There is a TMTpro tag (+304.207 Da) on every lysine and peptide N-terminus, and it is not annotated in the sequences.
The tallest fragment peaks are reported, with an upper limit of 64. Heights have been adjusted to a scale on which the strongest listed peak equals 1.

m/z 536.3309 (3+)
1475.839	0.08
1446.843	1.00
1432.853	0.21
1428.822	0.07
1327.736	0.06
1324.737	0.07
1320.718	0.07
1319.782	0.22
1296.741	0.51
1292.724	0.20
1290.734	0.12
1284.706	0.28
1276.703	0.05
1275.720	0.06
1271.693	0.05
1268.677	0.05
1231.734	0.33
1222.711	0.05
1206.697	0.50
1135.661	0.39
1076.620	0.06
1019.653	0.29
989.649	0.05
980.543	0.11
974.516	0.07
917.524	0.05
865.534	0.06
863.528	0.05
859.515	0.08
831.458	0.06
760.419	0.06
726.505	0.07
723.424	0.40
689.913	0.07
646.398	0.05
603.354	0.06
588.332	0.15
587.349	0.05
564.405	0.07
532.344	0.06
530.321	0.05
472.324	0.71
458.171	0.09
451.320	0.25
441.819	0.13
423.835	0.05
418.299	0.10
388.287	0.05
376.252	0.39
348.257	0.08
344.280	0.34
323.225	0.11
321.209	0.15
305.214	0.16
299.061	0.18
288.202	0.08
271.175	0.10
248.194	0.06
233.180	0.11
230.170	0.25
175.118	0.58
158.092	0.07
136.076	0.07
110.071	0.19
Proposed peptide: APDKDAILR
Conf.: near certain, 99%
Elemental formula: C59[13C]14H125N15[15N]4O20
Error: +0.6 ppm
Explained intensity: 42%
Cleavages seen: 7 of 8
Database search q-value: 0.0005
Organism: Mus musculus
Observed mass: 1605.971 Da
Order not fixed by the main ion series: P2-D3
Fragment ions:
m/z 472.324: y4
m/z 175.118: y1
m/z 1206.697: b6
m/z 376.252: b1
m/z 1135.661: b5
m/z 1231.734: y8
m/z 1019.653: y6
m/z 1319.782: b7
m/z 1432.853: b8
m/z 305.214: cleaved tag
m/z 588.332: b3
m/z 271.175: y2-17
m/z 348.257: a1
m/z 288.202: y2
m/z 158.092: y1-17
m/z 831.458: internal-PDKDA
m/z 760.419: internal-PDKD
m/z 587.349: y5

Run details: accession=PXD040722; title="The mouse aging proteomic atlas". The sample was prepared from Mus musculus. The sample: strain: C57BL/6J; genotype: wild type; mixed in run: ages 6, 15, 24 and 30 months. The protease here was trypsin. The measurements were made on Orbitrap Fusion Lumos.